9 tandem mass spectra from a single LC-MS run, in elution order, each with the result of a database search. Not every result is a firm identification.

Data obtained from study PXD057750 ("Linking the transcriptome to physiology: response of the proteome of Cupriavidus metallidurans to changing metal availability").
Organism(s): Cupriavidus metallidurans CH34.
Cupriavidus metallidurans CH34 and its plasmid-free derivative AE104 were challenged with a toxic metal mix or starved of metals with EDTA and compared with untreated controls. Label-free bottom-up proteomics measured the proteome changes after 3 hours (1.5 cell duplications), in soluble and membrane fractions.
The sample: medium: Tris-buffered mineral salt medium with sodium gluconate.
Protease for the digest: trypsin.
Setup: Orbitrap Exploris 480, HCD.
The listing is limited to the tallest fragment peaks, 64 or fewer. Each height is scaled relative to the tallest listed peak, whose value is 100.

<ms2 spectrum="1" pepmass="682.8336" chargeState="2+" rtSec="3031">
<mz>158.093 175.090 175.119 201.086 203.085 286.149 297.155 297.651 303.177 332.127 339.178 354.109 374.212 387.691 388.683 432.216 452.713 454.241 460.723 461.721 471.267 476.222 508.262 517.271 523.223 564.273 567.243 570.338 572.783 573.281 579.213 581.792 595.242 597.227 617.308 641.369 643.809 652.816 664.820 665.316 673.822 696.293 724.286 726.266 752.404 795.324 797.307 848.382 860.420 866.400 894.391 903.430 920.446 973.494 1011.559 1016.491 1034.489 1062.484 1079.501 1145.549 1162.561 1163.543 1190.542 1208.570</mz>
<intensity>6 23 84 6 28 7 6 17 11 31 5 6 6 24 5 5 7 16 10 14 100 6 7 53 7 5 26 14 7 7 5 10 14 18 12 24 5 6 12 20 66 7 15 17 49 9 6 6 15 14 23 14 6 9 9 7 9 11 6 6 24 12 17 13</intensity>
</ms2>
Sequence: MAELGAEAVPAQR, carrying a sodium ion in place of a proton (+21.982 Da) at an undetermined site (confidence 90%)
Annotation:
471.267  y4
175.119  y1
673.822  p-H2O++
517.271  y10++
332.127  b3
203.085  b2
387.691  y7-H2O++
641.369  y6
1162.561  y11
175.090  a2
894.391  b9
1190.542  b12
454.241  y4-NH3
724.286  b7
570.338  y5
866.400  a9
903.430  y9-NH3
617.308  y12++
1062.484  b11
303.177  y2
581.792  y11++
460.723  y9++
1034.489  a11
795.324  b8
1016.491  y10-NH3
573.281  b6
286.149  y2-NH3
508.262  y10-H2O++
696.293  a7
572.783  y11-H2O++
201.086  int. AE
158.093  y1-NH3
297.155  int. PAQ
1145.549  y11-NH3
374.212  y3
920.446  y9
432.216  y8++

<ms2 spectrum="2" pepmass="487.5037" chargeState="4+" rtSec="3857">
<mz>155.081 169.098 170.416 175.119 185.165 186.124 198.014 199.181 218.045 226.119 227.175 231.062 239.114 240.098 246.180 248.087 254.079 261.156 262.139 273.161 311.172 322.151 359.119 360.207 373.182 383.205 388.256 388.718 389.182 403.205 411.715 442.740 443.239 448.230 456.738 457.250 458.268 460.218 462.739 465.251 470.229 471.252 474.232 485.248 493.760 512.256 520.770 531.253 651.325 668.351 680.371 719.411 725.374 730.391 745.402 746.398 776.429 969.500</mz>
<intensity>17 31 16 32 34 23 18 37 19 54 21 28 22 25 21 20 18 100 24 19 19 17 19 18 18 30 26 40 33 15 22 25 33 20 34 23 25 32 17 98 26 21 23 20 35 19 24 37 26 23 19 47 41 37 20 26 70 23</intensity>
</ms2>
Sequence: K[Carbamidomethyl]RDPNGPFQMPAYAAVK (confidence 70%) / [Carbamidomethyl]-KRDPNGPFQMPAYAAVK (confidence 15%)
The peaks do not settle the modification site.
Annotation (first sequence):
719.411  y7
725.374  b6
388.256  y4
651.325  b5-NH3
969.500  b8
457.250  b3
668.351  b5
411.715  b7++
246.180  y2
485.248  b8++
360.207  y7++
403.205  b7-NH3++

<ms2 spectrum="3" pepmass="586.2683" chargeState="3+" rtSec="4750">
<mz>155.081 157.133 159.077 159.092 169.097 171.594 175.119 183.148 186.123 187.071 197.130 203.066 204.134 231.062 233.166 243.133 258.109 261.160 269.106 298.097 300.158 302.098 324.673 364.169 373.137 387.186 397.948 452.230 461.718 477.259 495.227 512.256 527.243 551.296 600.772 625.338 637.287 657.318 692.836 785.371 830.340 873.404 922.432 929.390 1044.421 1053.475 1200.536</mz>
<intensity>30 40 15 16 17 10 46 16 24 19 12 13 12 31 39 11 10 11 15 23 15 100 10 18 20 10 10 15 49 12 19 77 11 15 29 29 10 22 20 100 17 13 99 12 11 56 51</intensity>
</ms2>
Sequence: AADDALFMHC[Carbamidomethyl]LP[Oxidation]AH[Oxidation]R (confidence 40%)
Annotation:
785.371  y6
302.098  int. ADD
922.432  y7
512.256  y4
1053.475  y8
1200.536  y9
461.718  y7++
175.119  y1
233.166  int. LF-CO
231.062  int. DD
625.338  y5
600.772  y9++
298.097  int. HC[Carbamidomethyl]
657.318  y10++
373.137  b4
692.836  y11++
495.227  y4-NH3
187.071  int. AD
159.077  int. AD-CO
300.158  int. DAL
269.106  int. MH
203.066  int. DD-CO
527.243  y8++
261.160  int. LF
258.109  b3

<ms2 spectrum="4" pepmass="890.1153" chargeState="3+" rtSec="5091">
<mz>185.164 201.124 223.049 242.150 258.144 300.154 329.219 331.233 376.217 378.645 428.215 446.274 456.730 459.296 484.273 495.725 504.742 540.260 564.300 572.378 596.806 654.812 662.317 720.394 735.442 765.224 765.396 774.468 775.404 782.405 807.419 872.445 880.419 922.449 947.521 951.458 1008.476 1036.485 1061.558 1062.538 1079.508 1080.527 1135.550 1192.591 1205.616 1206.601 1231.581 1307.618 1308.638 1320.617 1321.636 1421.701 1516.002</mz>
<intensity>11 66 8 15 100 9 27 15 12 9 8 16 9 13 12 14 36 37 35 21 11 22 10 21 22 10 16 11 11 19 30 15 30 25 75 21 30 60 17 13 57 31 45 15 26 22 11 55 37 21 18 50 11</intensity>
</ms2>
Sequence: AAVAHAETEAGAIDILVNN[Deamidated]SGVSTTQK (confidence 95%)
Modifications: deamidation on N19
Calculated mass: 2667.3352 Da
Mass error: -4.2 ppm
Explained intensity: 48%
Backbone bonds with an ion: 14 of 26
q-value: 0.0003
Annotation:
258.144  y2-NH3
1036.485  y10
1079.508  b12
1307.618  b14
1135.550  y11
540.260  b12++
504.742  b11++
564.300  y5
880.419  b9
1008.476  b11
807.419  y8
922.449  y9
951.458  b10
720.394  y7
242.150  b3
1192.591  b13
376.217  y3
596.806  b13++
300.154  int. AID

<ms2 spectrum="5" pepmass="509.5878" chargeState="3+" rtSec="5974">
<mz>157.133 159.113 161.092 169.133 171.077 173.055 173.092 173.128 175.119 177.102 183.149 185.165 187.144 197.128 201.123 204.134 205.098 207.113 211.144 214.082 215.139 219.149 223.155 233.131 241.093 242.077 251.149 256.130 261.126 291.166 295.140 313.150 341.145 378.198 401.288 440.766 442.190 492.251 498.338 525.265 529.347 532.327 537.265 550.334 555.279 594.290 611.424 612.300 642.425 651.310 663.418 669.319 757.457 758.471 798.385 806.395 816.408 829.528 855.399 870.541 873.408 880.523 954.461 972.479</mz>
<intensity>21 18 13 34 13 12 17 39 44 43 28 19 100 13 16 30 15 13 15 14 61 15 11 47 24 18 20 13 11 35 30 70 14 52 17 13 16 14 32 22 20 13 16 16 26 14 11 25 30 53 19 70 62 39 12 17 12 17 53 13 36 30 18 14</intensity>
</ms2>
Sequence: GDSVT[Dehydrated]LVGFGSFSSGK (confidence 60%) / GDS[Dehydrated]VTLVGFGSFSSGK (confidence 25%)
The peaks do not settle the modification site.
Annotation (first sequence):
669.319  y7
855.399  y9-H2O
651.310  y7-H2O
378.198  y4
873.408  y9
291.166  y3
204.134  y2
555.279  b6
612.300  y6
525.265  y5
242.077  b3-H2O
954.461  y10-H2O
442.190  b5
537.265  b6-H2O
341.145  b4-H2O
594.290  y6-H2O
972.479  y10
173.055  b2

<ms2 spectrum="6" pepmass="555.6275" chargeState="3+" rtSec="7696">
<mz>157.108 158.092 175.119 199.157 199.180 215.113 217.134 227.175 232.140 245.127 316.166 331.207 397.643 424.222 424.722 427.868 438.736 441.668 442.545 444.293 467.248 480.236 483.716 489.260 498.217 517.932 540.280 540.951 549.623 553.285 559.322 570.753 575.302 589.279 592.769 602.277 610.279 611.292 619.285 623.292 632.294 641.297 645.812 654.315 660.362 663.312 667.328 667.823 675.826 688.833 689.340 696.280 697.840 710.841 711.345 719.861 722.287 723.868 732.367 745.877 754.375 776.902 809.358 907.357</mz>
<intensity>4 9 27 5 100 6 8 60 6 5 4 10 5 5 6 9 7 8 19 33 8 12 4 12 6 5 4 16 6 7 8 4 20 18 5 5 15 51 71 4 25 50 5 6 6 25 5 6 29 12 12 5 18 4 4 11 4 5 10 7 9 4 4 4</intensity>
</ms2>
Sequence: unidentified

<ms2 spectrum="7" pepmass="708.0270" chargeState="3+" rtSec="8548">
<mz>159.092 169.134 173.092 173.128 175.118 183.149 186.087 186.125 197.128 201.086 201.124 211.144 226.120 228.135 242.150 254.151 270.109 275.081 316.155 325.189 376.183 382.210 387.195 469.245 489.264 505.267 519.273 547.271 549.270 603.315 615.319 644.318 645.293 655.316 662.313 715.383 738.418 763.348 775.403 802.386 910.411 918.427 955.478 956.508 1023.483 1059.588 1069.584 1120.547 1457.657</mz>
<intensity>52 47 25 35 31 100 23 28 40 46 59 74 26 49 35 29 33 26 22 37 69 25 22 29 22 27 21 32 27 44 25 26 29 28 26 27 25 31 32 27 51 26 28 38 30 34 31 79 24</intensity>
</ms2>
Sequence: INTGFELQVPLFC[Carbamidomethyl]NIGDK[Carbamidomethyl] (confidence 60%) / INTGFELQVPLFC[Carbamidomethyl]NIGD[Carbamidomethyl]K (confidence 15%)
The peaks do not settle the modification site.
Annotation (first sequence):
1120.547  y9
376.183  y3
910.411  y7
228.135  b2
603.315  y5
325.189  int. QVP
775.403  b7
763.348  y6
1023.483  y8
645.293  b6-NH3
186.125  y1-H2O
662.313  b6
489.264  y4

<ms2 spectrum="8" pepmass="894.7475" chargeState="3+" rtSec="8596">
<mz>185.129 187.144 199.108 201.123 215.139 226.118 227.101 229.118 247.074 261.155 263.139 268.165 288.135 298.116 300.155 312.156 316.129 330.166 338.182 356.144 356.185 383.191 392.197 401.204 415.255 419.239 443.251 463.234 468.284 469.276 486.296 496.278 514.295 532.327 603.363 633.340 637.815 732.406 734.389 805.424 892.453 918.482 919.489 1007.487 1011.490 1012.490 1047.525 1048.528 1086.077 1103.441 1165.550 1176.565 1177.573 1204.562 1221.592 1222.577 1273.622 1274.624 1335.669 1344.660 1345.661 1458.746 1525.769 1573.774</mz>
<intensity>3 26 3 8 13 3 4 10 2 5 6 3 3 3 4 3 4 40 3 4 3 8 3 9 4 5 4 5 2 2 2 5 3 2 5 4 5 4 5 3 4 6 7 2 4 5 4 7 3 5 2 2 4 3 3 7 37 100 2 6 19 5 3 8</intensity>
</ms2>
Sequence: EWMDQQGLDMLLGGTN[Deamidated]SATGLAMNK (confidence 90%)
Modifications: deamidation on N16
Calculated mass: 2681.2135 Da
Mass error: +2.7 ppm
Explained intensity: 12%
Backbone bonds with an ion: 13 of 24
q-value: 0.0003
Annotation:
1222.577  y13
463.234  y4
261.155  y2
734.389  y7
1103.441  b9
316.129  b2
892.453  y9
633.340  y6
1204.562  y13-H2O
288.135  a2
392.197  y3
298.116  b2-H2O
805.424  y8
1007.487  y10
1165.550  y12
1335.669  y14

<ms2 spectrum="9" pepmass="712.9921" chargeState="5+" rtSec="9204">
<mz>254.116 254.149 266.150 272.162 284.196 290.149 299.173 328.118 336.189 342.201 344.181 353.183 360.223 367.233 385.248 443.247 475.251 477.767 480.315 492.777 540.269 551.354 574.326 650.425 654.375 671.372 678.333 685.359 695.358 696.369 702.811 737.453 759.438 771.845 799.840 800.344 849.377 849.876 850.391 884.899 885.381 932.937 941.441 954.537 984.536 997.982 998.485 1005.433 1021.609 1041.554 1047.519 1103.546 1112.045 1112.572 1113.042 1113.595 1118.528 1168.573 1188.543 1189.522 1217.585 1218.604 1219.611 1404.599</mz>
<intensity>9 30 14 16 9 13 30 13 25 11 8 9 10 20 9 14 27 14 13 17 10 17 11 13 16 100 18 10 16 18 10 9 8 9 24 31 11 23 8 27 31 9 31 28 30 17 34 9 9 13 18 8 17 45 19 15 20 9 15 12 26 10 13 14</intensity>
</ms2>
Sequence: SKMPYAPDDLVPVGLIAVSPSVIVASPSVPVN[Deamidated]NVK (confidence 70%) / SKMPYAPDDLVPVGLIAVSPSVIVASPSVPVNN[Deamidated]VK (confidence 10%)
The peaks do not settle the modification site.
Annotation (first sequence):
671.372  y6
1112.572  y11
254.149  int. PVG
954.537  y9
475.251  y4
1217.585  b11
336.189  y6++
1118.528  b10
367.233  int. PVGL
678.333  b6
551.354  int. PVGLIA
654.375  y13-NH3++
477.767  y9++
480.315  int. PVGLI
1041.554  y10
574.326  y5
360.223  y3
540.269  int. PDDLV
284.196  int. GLI
1005.433  b9